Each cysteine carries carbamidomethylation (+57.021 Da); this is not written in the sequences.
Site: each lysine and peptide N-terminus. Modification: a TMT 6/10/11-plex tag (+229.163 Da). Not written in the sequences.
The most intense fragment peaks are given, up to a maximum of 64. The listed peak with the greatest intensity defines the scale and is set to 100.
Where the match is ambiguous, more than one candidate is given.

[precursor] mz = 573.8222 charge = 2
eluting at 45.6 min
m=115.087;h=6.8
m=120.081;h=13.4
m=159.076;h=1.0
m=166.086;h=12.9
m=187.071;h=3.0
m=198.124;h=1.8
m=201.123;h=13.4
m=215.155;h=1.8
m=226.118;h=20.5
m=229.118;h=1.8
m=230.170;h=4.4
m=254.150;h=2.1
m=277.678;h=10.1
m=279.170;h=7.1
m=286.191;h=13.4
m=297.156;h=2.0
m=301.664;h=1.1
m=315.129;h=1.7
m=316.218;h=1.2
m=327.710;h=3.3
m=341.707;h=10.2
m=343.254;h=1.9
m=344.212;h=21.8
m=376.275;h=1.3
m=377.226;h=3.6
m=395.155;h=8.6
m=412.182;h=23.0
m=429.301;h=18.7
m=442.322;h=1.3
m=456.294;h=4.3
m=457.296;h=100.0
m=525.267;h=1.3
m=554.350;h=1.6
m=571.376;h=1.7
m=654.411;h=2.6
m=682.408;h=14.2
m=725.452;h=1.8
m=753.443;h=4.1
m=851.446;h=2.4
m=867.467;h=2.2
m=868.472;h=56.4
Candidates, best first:
* NIPQADIF (0.99)
Modified residues: only the fixed ones
Precursor mass error: +1.3 ppm
Explained intensity: 82%
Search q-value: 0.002
Source protein: WD40 repeat domain-containing protein (DQK91_09075, A0A6P1ZGB4)
Location: 166-173
Stretches of unproven order: none
Assigned peaks:
- 457.30: b2
- 868.47: b6
- 412.18: internal-PQAD
- 344.21: b1
- 226.12: internal-PQ
- 429.30: a2
- 682.41: b4
- 120.08: immonium F
- 201.12: internal-DI-CO
- 166.09: y1
- 279.17: y2
- 230.17: intact tag
- 753.44: b5
- 187.07: internal-AD
- 654.41: a4
- 851.45: b6-NH3
- 297.16: internal-PQA
- 229.12: internal-DI
- 725.45: a5
- 198.12: internal-PQ-CO
- 315.13: internal-QAD
- 554.35: b3
- 525.27: internal-PQADI
- 316.22: a1
- 159.08: internal-AD-CO

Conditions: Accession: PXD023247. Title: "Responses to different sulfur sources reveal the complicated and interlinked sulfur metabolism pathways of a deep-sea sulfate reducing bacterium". The sample comes from Oceanidesulfovibrio marinus. Conditions of this sample: run type: fraction series; strain: CS1; material: cells. Digestion protease: trypsin. The spectra come from Q Exactive Plus, and fragmentation was by HCD.